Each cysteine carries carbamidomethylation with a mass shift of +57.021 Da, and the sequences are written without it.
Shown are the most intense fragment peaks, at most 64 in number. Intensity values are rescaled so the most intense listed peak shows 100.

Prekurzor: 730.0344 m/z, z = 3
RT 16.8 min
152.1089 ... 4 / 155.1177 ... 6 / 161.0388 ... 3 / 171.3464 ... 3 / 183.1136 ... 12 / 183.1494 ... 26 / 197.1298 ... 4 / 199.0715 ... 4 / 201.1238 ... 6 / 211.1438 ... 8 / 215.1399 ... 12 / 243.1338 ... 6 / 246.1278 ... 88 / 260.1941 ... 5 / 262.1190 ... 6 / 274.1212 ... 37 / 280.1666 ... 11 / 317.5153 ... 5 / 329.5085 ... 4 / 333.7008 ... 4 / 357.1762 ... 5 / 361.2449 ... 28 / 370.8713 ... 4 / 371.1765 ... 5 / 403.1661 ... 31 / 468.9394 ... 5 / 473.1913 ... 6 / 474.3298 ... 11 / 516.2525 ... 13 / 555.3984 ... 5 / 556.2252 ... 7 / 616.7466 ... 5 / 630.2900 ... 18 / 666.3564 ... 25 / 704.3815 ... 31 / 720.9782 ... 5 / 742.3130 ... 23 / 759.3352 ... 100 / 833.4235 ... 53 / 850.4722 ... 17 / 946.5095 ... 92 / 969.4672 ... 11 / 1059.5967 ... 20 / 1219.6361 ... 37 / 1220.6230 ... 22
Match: CIELNEPICILEDDITLK
How sure: confident
Formula: C94H158N22O33S2
Theoretical neutral mass: 2187.0803 Da
Intensity explained: 80%
Bonds covered: 13 of 17
Peak annotations: int PI-CO 183.1494, int IT-H2O 197.1298, int PI 211.1438, int IT 215.1399, int IE 243.1338, a2+ 246.1278, y2+ 260.1941, b2+ 274.1212, int ELN 357.1762, y3+ 361.2449, int PIC 371.1765, b3+ 403.1661, int LEDD 473.1913, y4+ 474.3298, b4+ 516.2525, b5+ 630.2900, y6+ 704.3815, b6-NH3+ 742.3130, b6+ 759.3352, y7+ 833.4235, y8+ 946.5095, b8+ 969.4672, y9+ 1059.5967, y10+ 1219.6361

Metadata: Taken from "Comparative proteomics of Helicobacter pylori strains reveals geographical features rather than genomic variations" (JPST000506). Proteolysis was carried out with trypsin.